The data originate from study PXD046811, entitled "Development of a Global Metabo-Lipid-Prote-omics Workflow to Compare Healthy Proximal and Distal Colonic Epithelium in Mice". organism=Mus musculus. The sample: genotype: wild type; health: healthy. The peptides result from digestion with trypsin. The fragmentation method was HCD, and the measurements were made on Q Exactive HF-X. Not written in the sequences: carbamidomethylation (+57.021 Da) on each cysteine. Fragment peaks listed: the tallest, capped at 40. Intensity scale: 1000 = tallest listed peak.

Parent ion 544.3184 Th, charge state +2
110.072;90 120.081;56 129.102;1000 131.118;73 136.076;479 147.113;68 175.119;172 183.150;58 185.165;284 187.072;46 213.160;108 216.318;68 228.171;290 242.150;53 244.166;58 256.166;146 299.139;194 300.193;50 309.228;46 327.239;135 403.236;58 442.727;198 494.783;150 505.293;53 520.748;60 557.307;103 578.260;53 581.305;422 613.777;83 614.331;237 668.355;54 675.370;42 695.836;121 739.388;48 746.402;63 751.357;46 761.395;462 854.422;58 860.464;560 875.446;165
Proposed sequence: VKVFGPGVER
Assignment confidence: almost certain, 99%
Calculated monoisotopic mass: 1086.6186 Da
Mass error: +3.4 ppm
Matched intensity: 34%
Residues whose order the peaks leave open: P6-E9
Annotated peaks:
110.072;90[?] 120.081;56[Imm-F] 129.102;1000[?] 131.118;73[?] 136.076;479[?] 147.113;68[?] 175.119;172[y1] 183.150;58[?] 185.165;284[?] 187.072;46[?] 213.160;108[?] 216.318;68[?] 228.171;290[b2] 242.150;53[?] 244.166;58[?] 256.166;146[?] 299.139;194[?] 300.193;50[?] 309.228;46[b3-H2O] 327.239;135[b3] 403.236;58[?] 442.727;198[?] 494.783;150[y9++] 505.293;53[?] 520.748;60[?] 557.307;103[y5] 578.260;53[?] 581.305;422[?] 613.777;83[?] 614.331;237[y6] 668.355;54[?] 675.370;42[?] 695.836;121[?] 739.388;48[?] 746.402;63[?] 751.357;46[?] 761.395;462[y7] 854.422;58[?] 860.464;560[y8] 875.446;165[?]